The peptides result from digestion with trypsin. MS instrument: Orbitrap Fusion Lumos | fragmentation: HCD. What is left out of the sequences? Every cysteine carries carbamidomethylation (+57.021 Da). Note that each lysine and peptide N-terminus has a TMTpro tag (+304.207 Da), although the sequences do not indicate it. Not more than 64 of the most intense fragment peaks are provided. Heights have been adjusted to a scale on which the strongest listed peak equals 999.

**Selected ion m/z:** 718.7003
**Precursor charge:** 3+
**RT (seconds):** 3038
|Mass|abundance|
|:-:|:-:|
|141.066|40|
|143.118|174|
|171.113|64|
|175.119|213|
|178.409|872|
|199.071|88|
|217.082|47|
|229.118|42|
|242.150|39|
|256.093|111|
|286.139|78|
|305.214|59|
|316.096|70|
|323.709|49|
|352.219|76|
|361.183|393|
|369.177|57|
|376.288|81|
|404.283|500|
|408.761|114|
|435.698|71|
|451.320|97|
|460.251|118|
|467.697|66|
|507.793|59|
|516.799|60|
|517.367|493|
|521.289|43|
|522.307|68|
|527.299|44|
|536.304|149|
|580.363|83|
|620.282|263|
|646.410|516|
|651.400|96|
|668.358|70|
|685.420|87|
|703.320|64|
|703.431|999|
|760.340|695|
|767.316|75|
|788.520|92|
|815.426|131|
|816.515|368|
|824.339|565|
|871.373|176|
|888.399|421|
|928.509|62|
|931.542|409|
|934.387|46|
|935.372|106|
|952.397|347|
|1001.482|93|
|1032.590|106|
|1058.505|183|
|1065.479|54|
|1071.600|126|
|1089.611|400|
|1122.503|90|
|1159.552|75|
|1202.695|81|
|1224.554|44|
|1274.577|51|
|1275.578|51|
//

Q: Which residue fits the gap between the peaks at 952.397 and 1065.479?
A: Delta = 113.082; match: leucine or isoleucine (L/I) (residue mass 113.084).

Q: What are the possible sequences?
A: VIEGLDTGLQGM(ox)CVGER [99%]

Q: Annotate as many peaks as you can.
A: 175.119 y1; 361.183 y3; 460.251 y4; 620.282 y5; 767.316 y6; 824.339 y7; 952.397 y8; 1065.479 y9; 1122.503 y10; 404.283 b1; 517.367 b2; 646.410 b3; 703.431 b4; 816.515 b5; 931.542 b6; 1032.590 b7; 1089.611 b8; 1202.695 b9; 703.320 y6-CH4SO; 760.340 y7-CH4SO; 888.399 y8-CH4SO; 934.387 y8-H2O; 935.372 y8-NH3; 467.697 y8-H2O 2+; 1001.482 y9-CH4SO; 1058.505 y10-CH4SO; 1159.552 y11-CH4SO; 1274.577 y12-CH4SO; 685.420 b4-H2O; 1071.600 b8-H2O; 376.288 a1; 788.520 a5; 143.118 internal-GL-CO; 171.113 internal-GL; 199.071 internal-DT-H2O; 217.082 internal-DT; 229.118 internal-LD; 242.150 internal-LQ; 286.139 internal-GLD; 305.214 cleaved tag; 1275.578 y12-CH4SO isotope

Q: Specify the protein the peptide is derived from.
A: Peptidyl-prolyl cis-trans isomerase FKBP10 (FKBP10, Q96AY3), residues 435 to 451.

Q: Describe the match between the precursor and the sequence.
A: A theoretical m/z of 718.7000 puts the error at +0.4 ppm.

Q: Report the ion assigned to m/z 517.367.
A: m/z 517.367, ion b2, the first 2 residues (VI), charge 1+.

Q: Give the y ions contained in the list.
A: y1, y3, y4, y5, y6, y7, y8, y9 and y10.